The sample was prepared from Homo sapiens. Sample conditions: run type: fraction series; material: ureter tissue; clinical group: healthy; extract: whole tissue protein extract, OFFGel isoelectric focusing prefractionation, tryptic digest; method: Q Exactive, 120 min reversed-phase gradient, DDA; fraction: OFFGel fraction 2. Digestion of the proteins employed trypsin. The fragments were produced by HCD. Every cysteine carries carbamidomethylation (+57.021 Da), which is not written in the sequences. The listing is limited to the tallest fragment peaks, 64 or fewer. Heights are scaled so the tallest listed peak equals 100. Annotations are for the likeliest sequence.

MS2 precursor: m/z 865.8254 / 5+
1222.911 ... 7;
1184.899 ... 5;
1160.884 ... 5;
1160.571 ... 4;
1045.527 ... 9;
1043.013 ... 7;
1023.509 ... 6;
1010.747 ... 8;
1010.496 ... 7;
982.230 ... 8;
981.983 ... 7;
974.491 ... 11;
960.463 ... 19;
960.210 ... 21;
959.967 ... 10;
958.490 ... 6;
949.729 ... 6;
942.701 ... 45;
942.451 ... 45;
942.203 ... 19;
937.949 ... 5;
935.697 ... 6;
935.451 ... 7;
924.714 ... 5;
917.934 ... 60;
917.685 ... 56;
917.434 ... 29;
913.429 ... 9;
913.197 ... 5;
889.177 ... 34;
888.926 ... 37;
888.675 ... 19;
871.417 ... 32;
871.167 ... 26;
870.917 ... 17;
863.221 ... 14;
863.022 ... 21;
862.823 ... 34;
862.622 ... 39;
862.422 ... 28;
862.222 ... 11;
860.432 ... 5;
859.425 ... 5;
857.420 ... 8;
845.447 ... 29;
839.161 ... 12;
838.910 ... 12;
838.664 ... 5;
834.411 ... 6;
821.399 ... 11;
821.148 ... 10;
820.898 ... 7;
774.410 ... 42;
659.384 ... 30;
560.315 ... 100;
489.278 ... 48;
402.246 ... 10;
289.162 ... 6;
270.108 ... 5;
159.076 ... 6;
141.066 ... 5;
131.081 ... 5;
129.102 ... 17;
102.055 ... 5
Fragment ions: 102.055 (E immonium); 131.081 (a2); 141.066 (b2-H2O); 159.076 (b2); 270.108 (b3-H2O); 289.162 (y2); 402.246 (y3); 489.278 (y4); 560.315 (y5); 659.384 (y6); 774.410 (y7); 845.447 (y8); 862.222 (precursor-H2O^5); 862.422 (precursor-NH3^5); 862.622 (precursor-NH3^5 13C); 862.823 (precursor-NH3^5 13C2); 863.022 (precursor-NH3^5 13C3); 974.491 (y9); 1023.509 (y19^2); 1045.527 (y10); 1160.884 (b31^3); 1222.911 (b33^3)
Proposed peptides:
1. GTEDEVEKYSESVKEAQEKLEQAEKKATDAEADVASLNR - high
Modified residues: none; Chemical formula: C180H294N50O73; Mass error: +1.8 ppm; Explained intensity: 40%; Source protein: Tropomyosin beta chain (TPM2, P07951); Taxon: Homo sapiens; Precursor neutral mass: 4324.091 Da; Residues whose order the peaks leave open: G1-T2, E3-L20, E21-D29, N38-R39